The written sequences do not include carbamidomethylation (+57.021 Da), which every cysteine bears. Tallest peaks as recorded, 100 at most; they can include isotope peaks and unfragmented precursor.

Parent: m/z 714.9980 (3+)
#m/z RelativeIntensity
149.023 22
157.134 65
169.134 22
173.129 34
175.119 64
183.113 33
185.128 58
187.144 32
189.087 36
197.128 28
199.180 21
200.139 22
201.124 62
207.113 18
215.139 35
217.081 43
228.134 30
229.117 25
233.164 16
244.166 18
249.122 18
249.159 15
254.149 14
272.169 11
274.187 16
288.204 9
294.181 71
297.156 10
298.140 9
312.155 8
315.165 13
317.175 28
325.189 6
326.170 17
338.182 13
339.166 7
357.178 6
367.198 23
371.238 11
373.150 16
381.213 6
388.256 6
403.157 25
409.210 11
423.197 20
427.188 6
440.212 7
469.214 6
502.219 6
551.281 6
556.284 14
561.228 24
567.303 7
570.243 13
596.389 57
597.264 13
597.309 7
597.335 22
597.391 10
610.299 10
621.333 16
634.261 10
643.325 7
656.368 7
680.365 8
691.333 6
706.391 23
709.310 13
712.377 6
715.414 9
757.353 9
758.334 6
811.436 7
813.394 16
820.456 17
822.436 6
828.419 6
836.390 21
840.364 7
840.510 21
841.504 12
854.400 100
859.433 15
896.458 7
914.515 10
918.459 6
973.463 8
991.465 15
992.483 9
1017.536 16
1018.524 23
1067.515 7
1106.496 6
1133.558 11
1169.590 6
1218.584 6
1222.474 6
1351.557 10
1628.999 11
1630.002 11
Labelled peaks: y2 +FK 294.18 | y3 +D 409.21 | y4 +F 556.28 | y6 +NS 757.35 | y7 +P 854.40 | y8 +H 991.47 | y9 +D 1106.50 | y12²⁺ +FDF 758.33 | b2 +LA 185.13 | y7-H2O 836.39 | y8-H2O 973.46 | y11-NH3 1351.56 | a2 157.13 | parent-NH3³⁺ 709.31 | LNS-H2O internal 297.16 | LNS internal 315.17 | PNSFD internal 561.23
Call: LALNSEFDFDHPNSFDFK [0.99]
Mods: none; Molecular formula: C99H135N23O31; Precursor mass error: +1.3 ppm; Organism: Schistosoma mansoni

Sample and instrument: Sample origin: Schistosoma mansoni. Experimental condition: material: male head; time: adult, 45 days after mouse infection; sex: male. The proteins were cleaved with trypsin.